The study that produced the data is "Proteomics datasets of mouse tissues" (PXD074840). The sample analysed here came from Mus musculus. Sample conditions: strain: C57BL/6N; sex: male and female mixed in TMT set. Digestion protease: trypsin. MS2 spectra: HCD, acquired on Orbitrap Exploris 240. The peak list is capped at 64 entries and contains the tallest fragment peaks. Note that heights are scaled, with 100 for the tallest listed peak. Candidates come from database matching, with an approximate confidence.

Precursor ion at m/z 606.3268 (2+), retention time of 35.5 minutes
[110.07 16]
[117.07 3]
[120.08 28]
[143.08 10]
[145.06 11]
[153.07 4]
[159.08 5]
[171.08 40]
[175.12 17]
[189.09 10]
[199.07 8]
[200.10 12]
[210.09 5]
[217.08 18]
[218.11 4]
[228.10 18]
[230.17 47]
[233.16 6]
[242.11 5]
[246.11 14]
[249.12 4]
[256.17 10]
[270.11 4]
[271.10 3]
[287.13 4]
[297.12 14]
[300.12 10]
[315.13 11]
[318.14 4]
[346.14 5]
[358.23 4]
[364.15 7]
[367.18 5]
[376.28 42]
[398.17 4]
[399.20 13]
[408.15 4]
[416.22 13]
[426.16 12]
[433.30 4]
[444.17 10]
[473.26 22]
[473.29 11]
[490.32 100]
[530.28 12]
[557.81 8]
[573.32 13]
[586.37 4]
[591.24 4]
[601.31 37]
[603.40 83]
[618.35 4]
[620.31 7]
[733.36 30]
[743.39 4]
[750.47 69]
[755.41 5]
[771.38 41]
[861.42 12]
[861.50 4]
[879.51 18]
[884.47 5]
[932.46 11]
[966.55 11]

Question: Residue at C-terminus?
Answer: K, that is, lysine.

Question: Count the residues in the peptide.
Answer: Its length is 9 residues.

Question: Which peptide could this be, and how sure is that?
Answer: SGTSEFLNK(+229.16)
Confidence: 0.99

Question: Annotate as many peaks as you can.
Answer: 376.28 [y1]; 490.32 [y2]; 603.40 [y3]; 750.47 [y4]; 879.51 [y5]; 966.55 [y6]; 145.06 [b2]; 246.11 [b3]; 473.29 [y2-NH3]; 586.37 [y3-NH3]; 861.50 [y5-H2O]; 228.10 [b3-H2O]; 315.13 [b4-H2O]; 444.17 [b5-H2O]; 591.24 [b6-H2O]; 117.07 [a2]; 218.11 [a3]; 159.08 [GT internal]; 171.08 [TS-H2O internal]; 189.09 [TS internal]; 199.07 [SE-H2O internal]; 217.08 [SE internal]; 346.14 [SEF-H2O internal]; 364.15 [SEF internal]; 120.08 [Imm-F]; 230.17 [whole tag]

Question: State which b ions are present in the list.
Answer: b2 and b3.

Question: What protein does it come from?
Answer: Endoplasmin (Hsp90b1, P08113), residues 169 to 177.